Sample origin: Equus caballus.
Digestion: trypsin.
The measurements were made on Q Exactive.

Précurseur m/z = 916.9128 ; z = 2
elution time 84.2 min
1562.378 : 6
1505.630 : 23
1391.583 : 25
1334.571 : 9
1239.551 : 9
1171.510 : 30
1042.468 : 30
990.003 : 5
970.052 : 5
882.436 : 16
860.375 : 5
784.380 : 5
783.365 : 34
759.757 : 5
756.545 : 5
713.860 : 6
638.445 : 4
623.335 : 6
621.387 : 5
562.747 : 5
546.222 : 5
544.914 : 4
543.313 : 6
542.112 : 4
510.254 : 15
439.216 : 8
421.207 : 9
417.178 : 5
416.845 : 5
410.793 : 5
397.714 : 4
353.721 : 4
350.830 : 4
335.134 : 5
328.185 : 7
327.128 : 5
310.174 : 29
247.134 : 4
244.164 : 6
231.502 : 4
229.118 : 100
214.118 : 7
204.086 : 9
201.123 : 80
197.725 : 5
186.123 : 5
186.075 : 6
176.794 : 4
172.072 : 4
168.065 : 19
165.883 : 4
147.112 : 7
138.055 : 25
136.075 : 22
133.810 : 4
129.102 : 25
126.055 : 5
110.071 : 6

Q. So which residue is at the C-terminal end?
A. The residue is lysine (K).

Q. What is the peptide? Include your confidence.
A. DLVNGYEC[+57.0215]VC[+57.0215]LAEYK (prob. 0.99)

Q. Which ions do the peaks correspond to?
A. {"y1-H2O": 129.102, "imm. Y": 136.075, "y1": 147.112, "internal-NG": 172.072, "internal-VN-CO": 186.123, "a2": 201.123, "internal-VN": 214.118, "b2": 229.118, "y2": 310.174, "b3": 328.185, "internal-NGY": 335.134, "y3-H2O": 421.207, "y3": 439.216, "y4": 510.254, "y5": 623.335, "y6": 783.365, "y7": 882.436, "y8": 1042.468, "y9": 1171.510, "y10": 1334.571, "y11": 1391.583, "y12": 1505.630}

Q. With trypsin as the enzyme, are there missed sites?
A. Zero.

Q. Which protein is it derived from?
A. Delta and Notch-like epidermal growth factor-related receptor (DNER, A0A3Q2HIA5), residues 519 to 533.

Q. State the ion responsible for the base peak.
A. For m/z 229.118, the assignment is b2: the first 2 residues (DL), charge 1+.

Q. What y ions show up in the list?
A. y1, y2, y3, y4, y5, y6, y7, y8, y9, y10, y11 and y12.